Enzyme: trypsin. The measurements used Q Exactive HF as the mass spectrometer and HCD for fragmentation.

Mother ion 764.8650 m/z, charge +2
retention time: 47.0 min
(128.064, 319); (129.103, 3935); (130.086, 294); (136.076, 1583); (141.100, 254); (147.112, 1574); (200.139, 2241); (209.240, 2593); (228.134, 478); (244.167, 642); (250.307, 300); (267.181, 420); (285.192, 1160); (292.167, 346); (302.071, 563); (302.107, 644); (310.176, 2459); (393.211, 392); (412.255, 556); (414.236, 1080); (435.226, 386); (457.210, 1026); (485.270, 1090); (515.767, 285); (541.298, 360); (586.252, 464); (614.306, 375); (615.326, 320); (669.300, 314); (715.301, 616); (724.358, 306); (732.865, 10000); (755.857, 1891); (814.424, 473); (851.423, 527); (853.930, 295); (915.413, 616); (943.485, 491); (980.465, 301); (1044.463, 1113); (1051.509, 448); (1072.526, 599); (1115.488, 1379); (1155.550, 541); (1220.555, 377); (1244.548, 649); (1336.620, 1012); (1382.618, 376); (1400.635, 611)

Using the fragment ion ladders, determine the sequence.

The precursor is at m/z 764.8650, its charge is 2+, and its neutral mass is 1527.715 Da.

Beginning at water plus a proton (19.018), read the y ions from the C-terminus:
y1 147.112: +128.094 = K
y2 310.176: +163.064 = Y
y3 457.210: +147.034 = M(+15.99)
y4 586.252: +129.042 = E
y5 715.301: +129.049 = E
y7 915.413: +200.112 = a gap that fits L/I + S, or T + V (order open)
y8 1044.463: +129.050 = E
y9 1115.488: +71.025 = A
y10 1244.548: +129.060 = E
y(n) 1400.635: +156.087 = a gap that fits R, or G + V (order open)
From the final y ion to the whole peptide (MH+): 128.09 = K

The b-ion series, read from the N-terminus, with a start of 1.007 (one proton):
b(n) 285.192: +284.185 = a gap that fits K + R (order open)
b(n) 414.236: +129.044 = E
b(n) 485.270: +71.034 = A
b(n) 614.306: +129.036 = E
b(n) 814.424: +200.118 = a gap that fits L/I + S, or T + V (order open)
b(n) 943.485: +129.061 = E
b(n) 1072.526: +129.041 = E
b(n) 1382.618: +310.092 = a gap that fits M(+15.99) + Y (order open)
Difference between MH+ less water and the last b ion: 128.09 = K

Putting the steps together: K[156.087 Da]EAE[200.118 Da]EEM[Oxidation]YK. This is not a full sequence.

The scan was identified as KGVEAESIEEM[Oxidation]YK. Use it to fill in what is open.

The gap of 156.087 is GV, calculated 156.090.
The gap of 200.118 is SI, calculated 200.116.
The whole peptide comes to 1527.713 Da, against 1527.715 measured.

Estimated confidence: 99%
Explained peaks: 147.112 y1+, 310.176 y2+, 457.210 y3+, 586.252 y4+, 715.301 y5+, 915.413 y7+, 1044.463 y8+, 1115.488 y9+, 1244.548 y10+, 1400.635 y12+, 285.192 b3+, 414.236 b4+, 485.270 b5+, 614.306 b6+, 814.424 b8+, 943.485 b9+, 1072.526 b10+, 1382.618 b12+, 129.103 y1-H2O+, 130.086 y1-NH3+, 292.167 y2-H2O+, 393.211 y3-CH4SO+, 1336.620 y12-CH4SO+, 267.181 b3-H2O+, 1155.550 b11-CH4SO+, 732.865 parent-CH4SO++, 755.857 parent-H2O++, 136.076 Imm-Y